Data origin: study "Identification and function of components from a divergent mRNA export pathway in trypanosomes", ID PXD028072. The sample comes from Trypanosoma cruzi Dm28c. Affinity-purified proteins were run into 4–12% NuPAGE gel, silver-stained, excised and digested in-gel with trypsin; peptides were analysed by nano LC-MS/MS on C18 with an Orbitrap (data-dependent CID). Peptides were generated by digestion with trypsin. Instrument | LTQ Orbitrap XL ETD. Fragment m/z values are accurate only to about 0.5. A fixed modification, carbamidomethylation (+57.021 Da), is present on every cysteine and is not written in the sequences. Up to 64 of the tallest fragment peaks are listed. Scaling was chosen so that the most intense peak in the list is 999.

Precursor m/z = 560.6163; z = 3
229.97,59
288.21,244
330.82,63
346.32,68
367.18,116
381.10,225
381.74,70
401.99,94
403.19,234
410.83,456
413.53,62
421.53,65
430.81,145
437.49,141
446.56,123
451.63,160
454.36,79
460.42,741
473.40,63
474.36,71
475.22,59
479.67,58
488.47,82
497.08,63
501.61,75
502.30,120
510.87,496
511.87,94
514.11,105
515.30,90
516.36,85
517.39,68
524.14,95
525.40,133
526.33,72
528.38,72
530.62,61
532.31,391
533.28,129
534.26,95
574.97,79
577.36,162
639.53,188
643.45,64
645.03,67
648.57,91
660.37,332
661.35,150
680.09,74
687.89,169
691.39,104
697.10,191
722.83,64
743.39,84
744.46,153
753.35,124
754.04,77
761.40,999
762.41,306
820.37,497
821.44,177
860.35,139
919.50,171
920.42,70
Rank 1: SHAAPLNEVTQEDLR
ID confidence: 99%
Modifications: none
Molecular formula: C70H114N22O26
Monoisotopic mass: 1678.8275 Da
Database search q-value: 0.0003
From protein: ATP-dependent 6-phosphofructokinase (pfk, V5DTU9)
Location: 89-103
Organism: Trypanosoma cruzi
Precursor neutral mass: 1678.827 Da
Assigned peaks:
229.97,59 (none)
288.21,244 (y2)
330.82,63 (y5++)
346.32,68 (b7++)
367.18,116 (b4)
381.10,225 (none)
381.74,70 (none)
401.99,94 (none)
403.19,234 (y3)
410.83,456 (b8++)
413.53,62 (none)
421.53,65 (none)
430.81,145 (y7++)
437.49,141 (none)
446.56,123 (none)
451.63,160 (none)
454.36,79 (none)
460.42,741 (b9++)
473.40,63 (none)
474.36,71 (none)
475.22,59 (none)
479.67,58 (none)
488.47,82 (none)
497.08,63 (none)
501.61,75 (none)
502.30,120 (none)
510.87,496 (b10++)
511.87,94 (none)
514.11,105 (none)
515.30,90 (none)
516.36,85 (none)
517.39,68 (none)
524.14,95 (none)
525.40,133 (none)
526.33,72 (none)
528.38,72 (none)
530.62,61 (none)
532.31,391 (y4)
533.28,129 (y4 M+1)
534.26,95 (none)
574.97,79 (b11++)
577.36,162 (b6)
639.53,188 (b12++)
643.45,64 (none)
645.03,67 (none)
648.57,91 (none)
660.37,332 (y5)
661.35,150 (y5 M+1)
680.09,74 (none)
687.89,169 (b13-H2O++)
691.39,104 (b7)
697.10,191 (b13++)
722.83,64 (none)
743.39,84 (y6-H2O)
744.46,153 (b14-H2O++ or y6-NH3)
753.35,124 (b14++)
754.04,77 (none)
761.40,999 (y6)
762.41,306 (y6 M+1)
820.37,497 (b8)
821.44,177 (b8 M+1)
860.35,139 (y7)
919.50,171 (b9)
920.42,70 (b9 M+1)